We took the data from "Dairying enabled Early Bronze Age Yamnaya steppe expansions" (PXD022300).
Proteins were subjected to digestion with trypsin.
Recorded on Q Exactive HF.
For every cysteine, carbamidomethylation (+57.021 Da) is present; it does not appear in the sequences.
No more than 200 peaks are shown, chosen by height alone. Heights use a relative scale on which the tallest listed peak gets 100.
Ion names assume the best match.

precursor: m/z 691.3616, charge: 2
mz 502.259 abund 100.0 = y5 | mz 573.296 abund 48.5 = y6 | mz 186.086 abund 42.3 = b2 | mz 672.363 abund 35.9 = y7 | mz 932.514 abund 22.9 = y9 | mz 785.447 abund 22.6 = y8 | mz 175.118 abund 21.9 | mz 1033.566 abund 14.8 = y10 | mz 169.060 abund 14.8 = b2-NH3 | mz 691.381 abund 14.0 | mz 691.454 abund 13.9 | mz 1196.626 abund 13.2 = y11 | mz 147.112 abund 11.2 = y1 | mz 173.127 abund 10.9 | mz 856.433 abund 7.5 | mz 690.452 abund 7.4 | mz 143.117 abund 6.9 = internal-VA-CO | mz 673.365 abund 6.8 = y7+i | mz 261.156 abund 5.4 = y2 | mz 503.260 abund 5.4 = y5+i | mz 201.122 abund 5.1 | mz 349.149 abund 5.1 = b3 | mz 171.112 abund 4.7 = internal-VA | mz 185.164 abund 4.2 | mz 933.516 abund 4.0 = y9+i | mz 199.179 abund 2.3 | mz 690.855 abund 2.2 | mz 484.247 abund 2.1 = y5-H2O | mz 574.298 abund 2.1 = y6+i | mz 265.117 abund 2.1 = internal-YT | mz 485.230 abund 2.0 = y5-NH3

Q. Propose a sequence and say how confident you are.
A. GQYTFIVAPGSNK
Match confidence: very high, 99%

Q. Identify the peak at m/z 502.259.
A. Ion: y5. m/z: 502.259. Corresponds to the last 5 residues (PGSNK), charge 1+.